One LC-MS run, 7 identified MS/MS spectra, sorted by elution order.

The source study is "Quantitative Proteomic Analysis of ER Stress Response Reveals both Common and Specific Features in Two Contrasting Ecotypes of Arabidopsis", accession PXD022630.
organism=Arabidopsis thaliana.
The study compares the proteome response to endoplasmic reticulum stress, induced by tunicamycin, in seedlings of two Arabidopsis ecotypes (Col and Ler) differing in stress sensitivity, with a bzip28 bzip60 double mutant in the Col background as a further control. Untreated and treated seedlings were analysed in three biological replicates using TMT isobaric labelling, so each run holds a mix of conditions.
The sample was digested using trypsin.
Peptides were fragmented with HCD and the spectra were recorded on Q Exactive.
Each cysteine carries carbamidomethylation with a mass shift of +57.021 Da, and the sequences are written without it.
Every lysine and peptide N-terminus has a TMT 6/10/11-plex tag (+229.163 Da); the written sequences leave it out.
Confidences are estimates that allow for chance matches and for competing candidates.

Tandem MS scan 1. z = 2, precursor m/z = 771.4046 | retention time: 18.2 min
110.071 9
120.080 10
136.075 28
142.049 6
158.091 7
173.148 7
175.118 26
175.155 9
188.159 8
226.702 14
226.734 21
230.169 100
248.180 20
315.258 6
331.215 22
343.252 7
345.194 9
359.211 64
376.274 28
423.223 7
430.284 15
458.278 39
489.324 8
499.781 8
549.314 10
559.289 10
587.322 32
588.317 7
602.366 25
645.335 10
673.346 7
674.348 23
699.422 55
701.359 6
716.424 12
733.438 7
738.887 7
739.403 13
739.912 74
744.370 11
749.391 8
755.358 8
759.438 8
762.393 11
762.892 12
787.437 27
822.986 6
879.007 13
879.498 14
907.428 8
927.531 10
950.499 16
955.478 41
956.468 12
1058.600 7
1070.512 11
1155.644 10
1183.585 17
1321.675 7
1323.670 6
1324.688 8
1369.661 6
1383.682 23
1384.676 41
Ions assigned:
y1: 175.118
y6: 755.358
y8: 955.478
y9: 1070.512
y10: 1183.585
b1: 359.211
b3: 587.322
b4: 674.348
b5: 787.437
b6: 950.499
y1-NH3: 158.091
a1: 331.215
a5: 759.438
p-H2O 2+: 762.393
p-NH3 2+: 762.892
Y immonium: 136.075
cleaved tag: 230.169
b3 13C: 588.317
y8 13C: 956.468
Leading candidate: ELN(+0.98)SIYTQTSR
How sure: high
Mods: deamidation on N3 | Elemental formula: C63[13C]4H109N16[15N]O24 | Intensity explained: 42%

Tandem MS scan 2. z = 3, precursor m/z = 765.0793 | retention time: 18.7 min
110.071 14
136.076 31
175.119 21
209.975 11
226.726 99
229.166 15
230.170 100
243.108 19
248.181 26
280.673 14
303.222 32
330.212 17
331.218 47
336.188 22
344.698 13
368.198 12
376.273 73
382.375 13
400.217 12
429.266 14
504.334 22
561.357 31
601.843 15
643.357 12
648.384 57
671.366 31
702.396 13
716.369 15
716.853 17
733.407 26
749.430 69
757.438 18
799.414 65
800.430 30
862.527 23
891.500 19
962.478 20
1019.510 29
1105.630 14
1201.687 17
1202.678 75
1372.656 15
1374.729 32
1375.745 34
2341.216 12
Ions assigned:
y1: 376.273
y2: 504.334
y3: 561.357
y4: 648.384
y5: 749.430
y6: 862.527
b2: 429.266
b4: 671.366
b5: 799.414
b6: 962.478
b7: 1019.510
internal GNA: 243.108
internal NALT: 400.217
Y immonium: 136.076
cleaved tag: 230.170
b5 13C: 800.430
Leading candidate: AQNQQYGLGGNALTSGQK
How sure: high
Mods: only the fixed ones | Elemental formula: C92[13C]8H163N27[15N]2O32 | Intensity explained: 48% | From protein: (thale cress) hypothetical protein (AXX17_At1g48980, A0A178W6Q7)

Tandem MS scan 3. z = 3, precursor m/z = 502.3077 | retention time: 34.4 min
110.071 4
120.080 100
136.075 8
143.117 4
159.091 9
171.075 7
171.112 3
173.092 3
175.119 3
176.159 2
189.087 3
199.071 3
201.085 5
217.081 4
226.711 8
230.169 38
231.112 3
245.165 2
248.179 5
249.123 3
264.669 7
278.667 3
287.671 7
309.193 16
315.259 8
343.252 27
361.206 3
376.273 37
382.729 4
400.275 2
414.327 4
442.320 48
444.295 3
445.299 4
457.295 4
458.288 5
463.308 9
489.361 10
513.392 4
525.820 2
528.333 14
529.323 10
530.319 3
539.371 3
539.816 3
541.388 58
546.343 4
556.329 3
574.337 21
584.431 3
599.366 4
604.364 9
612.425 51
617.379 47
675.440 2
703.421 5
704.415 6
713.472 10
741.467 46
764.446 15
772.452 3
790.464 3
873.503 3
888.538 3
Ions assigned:
y1: 376.273
y2: 463.308
y3: 546.343
y4: 617.379
y4 2+: 309.193
y5: 764.446
y5 2+: 382.729
b1: 343.252
b2: 442.320
b3: 541.388
b4: 612.425
b5: 741.467
b6: 888.538
y2-H2O: 445.299
y3-H2O: 528.333
y3-H2O 2+: 264.669
y4-H2O: 599.366
a1: 315.259
a2: 414.327
a3: 513.392
a4: 584.431
a5: 713.472
internal VA-CO: 143.117
internal T(-18.01)S: 171.075
internal VA: 171.112
internal AE-CO: 173.092
internal AE: 201.085
F immonium: 120.080
cleaved tag: 230.169
Leading candidate: LVVAEFAT(-18.01)SK
How sure: fairly high
Mods: dehydration on T8 | Elemental formula: C65[13C]8H119N13[15N]2O18 | Intensity explained: 77%

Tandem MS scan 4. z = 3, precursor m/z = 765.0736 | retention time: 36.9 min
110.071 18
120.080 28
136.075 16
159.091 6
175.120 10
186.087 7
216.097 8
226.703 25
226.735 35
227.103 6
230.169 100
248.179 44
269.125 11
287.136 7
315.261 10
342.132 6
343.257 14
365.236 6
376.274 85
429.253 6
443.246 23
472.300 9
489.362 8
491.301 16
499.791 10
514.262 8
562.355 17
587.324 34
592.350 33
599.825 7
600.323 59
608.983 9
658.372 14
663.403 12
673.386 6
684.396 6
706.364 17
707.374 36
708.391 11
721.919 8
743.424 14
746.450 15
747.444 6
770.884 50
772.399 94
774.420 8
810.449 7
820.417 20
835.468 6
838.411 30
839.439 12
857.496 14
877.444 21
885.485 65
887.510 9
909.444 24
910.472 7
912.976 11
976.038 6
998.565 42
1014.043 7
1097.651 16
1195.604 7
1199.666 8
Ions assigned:
y1: 376.274
y2: 491.301
y3: 592.350
y4: 707.374
y5: 838.411
y6: 909.444
y9: 1195.604
b1: 343.257
b2: 472.300
b3: 587.324
b4: 658.372
b5: 772.399
b6: 885.485
b7: 998.565
b8: 1097.651
y5-H2O: 820.417
a1: 315.261
a6: 857.496
internal AN: 186.087
internal NT: 216.097
internal ANT-H2O: 269.125
internal ANT: 287.136
cleaved tag: 230.169
Leading candidate: IEN(+0.98)ANILVANTAMDTDK isolated at M+1
How sure: fairly high
Mods: deamidation on N3 | Elemental formula: C92[13C]8H168N22[15N]2O34S | Intensity explained: 54% | From protein: T-complex protein 1 subunit beta (CCT2, Q940P8)

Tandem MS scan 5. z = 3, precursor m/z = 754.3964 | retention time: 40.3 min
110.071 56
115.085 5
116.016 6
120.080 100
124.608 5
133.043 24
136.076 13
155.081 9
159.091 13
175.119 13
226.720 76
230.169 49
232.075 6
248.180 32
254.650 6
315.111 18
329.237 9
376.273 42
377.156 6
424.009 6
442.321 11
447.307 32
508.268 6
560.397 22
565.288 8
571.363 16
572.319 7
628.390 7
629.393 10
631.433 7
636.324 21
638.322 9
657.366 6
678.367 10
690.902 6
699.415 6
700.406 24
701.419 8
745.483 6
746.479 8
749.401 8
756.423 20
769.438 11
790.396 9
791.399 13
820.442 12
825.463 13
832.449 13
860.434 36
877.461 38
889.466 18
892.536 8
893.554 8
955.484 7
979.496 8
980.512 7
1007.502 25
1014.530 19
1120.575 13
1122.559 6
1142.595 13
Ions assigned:
y1: 376.273
y2: 447.307
y3: 560.397
y4: 631.433
y5: 745.483
y6: 892.536
b4: 636.324
b6: 790.396
b7: 889.466
b4-CH4SO: 572.319
b7-CH4SO: 825.463
F immonium: 120.080
C(cam) immonium: 133.043
cleaved tag: 230.169
y5 13C: 746.479
b6 13C: 791.399
y6 13C: 893.554
Leading candidate: M(+15.99)ASTPGVCATFFNALAK isolated at M+1
How sure: high
Mods: oxidation on M1 | Elemental formula: C95[13C]8H164N22[15N]2O28S2 | Intensity explained: 38%

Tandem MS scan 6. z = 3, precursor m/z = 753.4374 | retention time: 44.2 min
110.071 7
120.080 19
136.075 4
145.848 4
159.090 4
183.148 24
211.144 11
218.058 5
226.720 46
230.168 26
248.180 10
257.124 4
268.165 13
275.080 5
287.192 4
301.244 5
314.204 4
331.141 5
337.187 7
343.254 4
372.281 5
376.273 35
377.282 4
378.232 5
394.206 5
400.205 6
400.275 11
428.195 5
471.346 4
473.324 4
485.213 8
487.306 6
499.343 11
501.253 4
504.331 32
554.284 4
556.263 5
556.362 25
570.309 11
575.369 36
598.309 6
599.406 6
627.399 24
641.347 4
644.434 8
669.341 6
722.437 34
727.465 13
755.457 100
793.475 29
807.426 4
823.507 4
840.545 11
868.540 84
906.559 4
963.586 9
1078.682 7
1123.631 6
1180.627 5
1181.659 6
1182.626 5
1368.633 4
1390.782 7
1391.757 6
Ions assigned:
y1: 376.273
y2: 504.331
y3: 575.369
y4: 722.437
y5: 793.475
y6: 906.559
y7: 963.586
y9: 1180.627
y11: 1390.782
b1: 287.192
b2: 400.275
b3: 499.343
b4: 556.362
b5: 627.399
b6: 755.457
b7: 868.540
b9: 1078.682
y2-NH3: 487.306
a2: 372.281
a3: 471.346
a5: 599.406
a6: 727.465
a7: 840.545
internal IP-CO: 183.148
internal IP: 211.144
internal GC: 218.058
internal GAQ: 257.124
internal PLG: 268.165
internal GCG: 275.080
internal LGC: 331.141
internal PLGC: 428.195
internal PLGCG: 485.213
F immonium: 120.080
cleaved tag: 230.168
y1 13C: 377.282
Leading candidate: GIVGAQIPLGCGLAFAQK
How sure: high
Mods: only the fixed ones | Elemental formula: C97[13C]8H174N24[15N]2O26S | Intensity explained: 77%

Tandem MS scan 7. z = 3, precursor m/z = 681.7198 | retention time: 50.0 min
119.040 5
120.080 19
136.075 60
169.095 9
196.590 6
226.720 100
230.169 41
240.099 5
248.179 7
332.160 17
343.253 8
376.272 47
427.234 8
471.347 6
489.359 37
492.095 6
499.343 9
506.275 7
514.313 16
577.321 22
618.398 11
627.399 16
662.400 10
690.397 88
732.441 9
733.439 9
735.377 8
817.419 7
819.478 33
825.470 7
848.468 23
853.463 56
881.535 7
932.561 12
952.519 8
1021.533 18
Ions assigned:
y1: 376.272
y2: 489.359
y3: 618.398
y4: 732.441
y5: 819.478
y6: 932.561
y11 2+: 733.439
b2: 506.275
b3: 577.321
b4: 690.397
b5: 853.463
b6: 952.519
y2-H2O: 471.347
b7-H2O: 1021.533
a4: 662.400
a5: 825.470
F immonium: 120.080
Y immonium: 136.075
cleaved tag: 230.169
Leading candidate: EFALYVSAISNELK isolated at M+1
How sure: high
Mods: only the fixed ones | Elemental formula: C89[13C]8H154N18[15N]2O27 | Intensity explained: 66%